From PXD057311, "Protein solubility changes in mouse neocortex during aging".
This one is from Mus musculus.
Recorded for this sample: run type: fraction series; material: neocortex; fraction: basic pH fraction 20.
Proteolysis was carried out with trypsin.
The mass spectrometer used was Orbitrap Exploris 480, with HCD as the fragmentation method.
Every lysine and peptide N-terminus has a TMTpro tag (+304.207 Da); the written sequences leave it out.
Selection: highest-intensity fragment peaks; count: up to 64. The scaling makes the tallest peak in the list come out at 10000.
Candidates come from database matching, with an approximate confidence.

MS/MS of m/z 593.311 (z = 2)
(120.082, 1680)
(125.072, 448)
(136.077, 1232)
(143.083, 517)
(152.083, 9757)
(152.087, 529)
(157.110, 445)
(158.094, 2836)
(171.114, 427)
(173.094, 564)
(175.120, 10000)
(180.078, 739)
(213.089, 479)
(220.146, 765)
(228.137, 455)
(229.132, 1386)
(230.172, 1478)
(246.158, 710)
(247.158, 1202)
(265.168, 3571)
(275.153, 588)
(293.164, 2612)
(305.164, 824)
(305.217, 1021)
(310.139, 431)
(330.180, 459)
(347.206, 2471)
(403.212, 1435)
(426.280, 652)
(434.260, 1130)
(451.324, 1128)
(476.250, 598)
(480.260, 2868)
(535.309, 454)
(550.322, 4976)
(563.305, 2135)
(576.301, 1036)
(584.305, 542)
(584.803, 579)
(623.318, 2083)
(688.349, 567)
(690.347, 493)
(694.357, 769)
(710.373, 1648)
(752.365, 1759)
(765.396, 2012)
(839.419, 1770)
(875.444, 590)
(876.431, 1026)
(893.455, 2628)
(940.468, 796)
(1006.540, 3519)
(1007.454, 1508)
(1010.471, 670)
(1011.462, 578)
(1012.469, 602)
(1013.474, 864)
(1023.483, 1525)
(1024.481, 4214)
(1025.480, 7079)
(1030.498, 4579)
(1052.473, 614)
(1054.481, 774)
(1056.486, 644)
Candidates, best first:
- EEFETAR: 99%
Mods: only the fixed ones
Formula: C45[13C]7H81N11[15N]2O18
Intensity explained: 32%
Bond coverage: 6 of 6
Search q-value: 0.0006
Source protein: Nesprin-1 (Syne1, Q6ZWR6)
Residues: 8114-8120
Taxon: Mus musculus
Order not shown by the fragments: none
Ions assigned: 175.12: y1, 158.09: y1-NH3, 347.21: y3, 563.31: b2, 623.32: y5, 839.42: b4, 752.37: y6, 120.08: imm. F, 710.37: b3, 229.13: y2-NH3, 434.26: b1, 305.22: whole tag, 940.47: b5, 246.16: y2, 476.25: y4, 584.80: parent-NH3^2, 584.31: parent-H2O^2, 330.18: y3-NH3, 535.31: a2, 157.11: y1-H2O